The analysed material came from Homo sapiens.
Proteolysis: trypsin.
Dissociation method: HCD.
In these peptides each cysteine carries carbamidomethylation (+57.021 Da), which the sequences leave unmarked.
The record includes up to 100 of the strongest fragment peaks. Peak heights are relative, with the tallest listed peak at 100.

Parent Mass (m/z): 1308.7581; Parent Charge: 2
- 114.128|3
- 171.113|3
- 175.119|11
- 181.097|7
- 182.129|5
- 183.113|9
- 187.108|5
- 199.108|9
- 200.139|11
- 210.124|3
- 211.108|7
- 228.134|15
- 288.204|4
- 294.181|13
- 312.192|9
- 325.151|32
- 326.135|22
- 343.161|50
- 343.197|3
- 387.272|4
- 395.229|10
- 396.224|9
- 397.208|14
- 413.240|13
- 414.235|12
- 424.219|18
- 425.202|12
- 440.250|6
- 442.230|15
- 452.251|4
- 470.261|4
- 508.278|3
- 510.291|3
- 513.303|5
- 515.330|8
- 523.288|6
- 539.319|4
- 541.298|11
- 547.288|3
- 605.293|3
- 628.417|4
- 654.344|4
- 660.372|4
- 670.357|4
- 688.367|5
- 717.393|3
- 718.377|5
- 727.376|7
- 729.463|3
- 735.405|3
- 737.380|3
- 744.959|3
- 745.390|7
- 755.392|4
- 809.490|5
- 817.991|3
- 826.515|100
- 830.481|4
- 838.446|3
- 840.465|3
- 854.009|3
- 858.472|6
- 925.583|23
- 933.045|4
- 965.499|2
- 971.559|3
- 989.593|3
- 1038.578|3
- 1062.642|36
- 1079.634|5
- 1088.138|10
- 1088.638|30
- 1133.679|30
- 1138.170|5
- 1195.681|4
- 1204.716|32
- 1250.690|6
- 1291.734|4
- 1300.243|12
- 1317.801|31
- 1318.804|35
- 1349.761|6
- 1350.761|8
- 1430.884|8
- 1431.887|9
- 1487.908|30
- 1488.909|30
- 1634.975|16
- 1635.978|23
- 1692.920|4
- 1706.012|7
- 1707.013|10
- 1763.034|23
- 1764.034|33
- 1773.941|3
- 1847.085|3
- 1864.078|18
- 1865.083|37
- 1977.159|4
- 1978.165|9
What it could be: {"QVDVPTLTGAFGILAAHVPTLQVLR": "99%"}
PTMs: none
Formula: C120H198N32O33
Calculated mass: 2615.4799 Da
Error: +8.3 ppm
Bonds covered: 22 of 24
Protein match: ATP synthase F(1) complex subunit delta, mitochondrial (ATP5F1D, P30049)
Position in protein: 57-81
Species: Homo sapiens
Measured neutral mass: 2615.502 Da
Order not shown by the fragments: Q1-V2, P5-T6
Fragment ions:
* 171.113 = int GI
* 175.119 = y1
* 181.097 = int PT-H2O
* 199.108 = int PT
* 200.139 = a2
* 210.124 = b2-H2O
* 211.108 = b2-NH3
* 228.134 = b2
* 288.204 = y2
* 294.181 = int PTL-H2O
* 312.192 = int PTL
* 325.151 = b3-H2O
* 326.135 = b3-NH3
* 343.161 = b3
* 343.197 = int TLQ
* 387.272 = y3
* 413.240 = int PTLT
* 414.235 = a4
* 424.219 = b4-H2O
* 425.202 = b4-NH3
* 440.250 = int PTLQ
* 442.230 = b4
* 470.261 = int PTLTG
* 515.330 = y4
* 539.319 = int PTLQV
* 541.298 = int PTLTGA
* 628.417 = y5
* 729.463 = y6
* 735.405 = b7-H2O
* 809.490 = y7-NH3
* 817.991 = y15(2+)
* 826.515 = y7
* 925.583 = y8
* 965.499 = b10-NH3
* 1062.642 = y9
* 1088.138 = y21(2+)
* 1133.679 = y10
* 1204.716 = y11
* 1300.243 = parent-NH3(2+)
* 1317.801 = y12
* 1318.804 = y12 M+1
* 1430.884 = y13
* 1431.887 = y13 M+1
* 1487.908 = y14
* 1488.909 = y14 M+1
* 1634.975 = y15
* 1635.978 = y15 M+1
* 1706.012 = y16
* 1707.013 = y16 M+1
* 1763.034 = y17
* 1764.034 = y17 M+1
* 1773.941 = b18-NH3
* 1864.078 = y18
* 1865.083 = y18 M+1
* 1977.159 = y19
* 1978.165 = y19 M+1